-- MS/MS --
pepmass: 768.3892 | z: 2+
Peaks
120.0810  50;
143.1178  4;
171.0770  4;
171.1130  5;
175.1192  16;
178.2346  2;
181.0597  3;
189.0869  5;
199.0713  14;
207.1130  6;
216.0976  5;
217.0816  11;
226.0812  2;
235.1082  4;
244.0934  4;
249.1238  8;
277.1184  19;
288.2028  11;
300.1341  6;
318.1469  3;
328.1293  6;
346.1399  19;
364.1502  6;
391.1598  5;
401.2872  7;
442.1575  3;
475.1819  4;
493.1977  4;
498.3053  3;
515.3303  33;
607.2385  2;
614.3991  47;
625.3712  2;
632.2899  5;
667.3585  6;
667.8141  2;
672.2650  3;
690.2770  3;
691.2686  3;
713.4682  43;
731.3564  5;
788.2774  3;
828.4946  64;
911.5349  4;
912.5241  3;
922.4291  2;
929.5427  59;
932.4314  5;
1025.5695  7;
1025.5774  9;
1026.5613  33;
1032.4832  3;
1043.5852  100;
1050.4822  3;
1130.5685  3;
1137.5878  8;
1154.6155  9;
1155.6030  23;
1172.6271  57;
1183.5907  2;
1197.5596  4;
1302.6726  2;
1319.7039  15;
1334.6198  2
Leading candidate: ESFENTDVVNLLR - confident
Modified residues: none
Calculated mass: 1534.7627 Da
From protein: DNA-directed RNA polymerase III subunit RPC4 isoform X1 (LOC113502142, A0A7E5WF68)
Location: 219-231
Taxon: Trichoplusia ni
Order not shown by the fragments: E1-S2
Fragment annotation: immonium F at 120.0810; y1 at 175.1192; a2 at 189.0869; b2-H2O at 199.0713; int. SF-CO at 207.1130; int. NT at 216.0976; b2 at 217.0816; int. EN-H2O at 226.0812; int. SF at 235.1082; int. EN at 244.0934; int. FE-CO at 249.1238; int. FE at 277.1184; y2 at 288.2028; b3-H2O at 346.1399; b3 at 364.1502; int. FEN at 391.1598; y3 at 401.2872; b4-H2O at 475.1819; b4 at 493.1977; y4-NH3 at 498.3053; y4 at 515.3303; b5 at 607.2385; y5 at 614.3991; b6-H2O at 690.2770; y6 at 713.4682; y7 at 828.4946; y8-H2O at 911.5349; y8-NH3 at 912.5241; y8 at 929.5427; y9-H2O at 1025.5774; y9-NH3 at 1026.5613; y9 at 1043.5852; y10-H2O at 1154.6155; y10-NH3 at 1155.6030; y10 at 1172.6271; y11-NH3 at 1302.6726; y11 at 1319.7039

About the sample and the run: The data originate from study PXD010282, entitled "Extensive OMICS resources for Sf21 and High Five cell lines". Organisms in this study: Spodoptera frugiperda and Trichoplusia ni. Digestion protease: trypsin. Peaks come from MaxQuant's processed lists, in which most multiply charged fragments are given as 1+.